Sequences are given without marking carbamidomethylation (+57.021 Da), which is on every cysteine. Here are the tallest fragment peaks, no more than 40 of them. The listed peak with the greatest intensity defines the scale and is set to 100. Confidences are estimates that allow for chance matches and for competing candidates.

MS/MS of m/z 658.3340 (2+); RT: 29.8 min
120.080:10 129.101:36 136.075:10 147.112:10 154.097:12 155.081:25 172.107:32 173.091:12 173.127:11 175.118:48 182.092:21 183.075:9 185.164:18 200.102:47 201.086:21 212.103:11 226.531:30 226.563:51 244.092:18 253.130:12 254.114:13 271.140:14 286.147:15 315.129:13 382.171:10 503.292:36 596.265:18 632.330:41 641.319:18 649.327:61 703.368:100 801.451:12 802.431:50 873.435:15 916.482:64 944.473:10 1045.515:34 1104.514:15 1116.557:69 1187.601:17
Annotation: a2 (172.107), internal-AE-28 (173.091), y1 (175.118), b2-18 (182.092), b2-17 (183.075), b2 (200.102), internal-AE (201.086), internal-EN (244.092), b3-18 (253.130), b3-17 (254.114), b3 (271.140), y2-17 (286.147), internal-AEN (315.129), b4-18 (382.171), y4 (503.292), b6-17 (596.265), y5 (632.330), prec-18(2+) (649.327), y6 (703.368), y7 (802.431), y8 (916.482), y9 (1045.515), y10 (1116.557), y11 (1187.601)
Top candidate: QAAENVAESLQR
Match probability: 0.99
Calculated mass: 1314.6528 Da | Mass error: +0.5 ppm | Intensity explained: 72% | Residues whose order the peaks leave open: S9-Q11

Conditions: The digest was prepared with trypsin. MS instrument: Orbitrap Exploris 480 | fragmentation: HCD.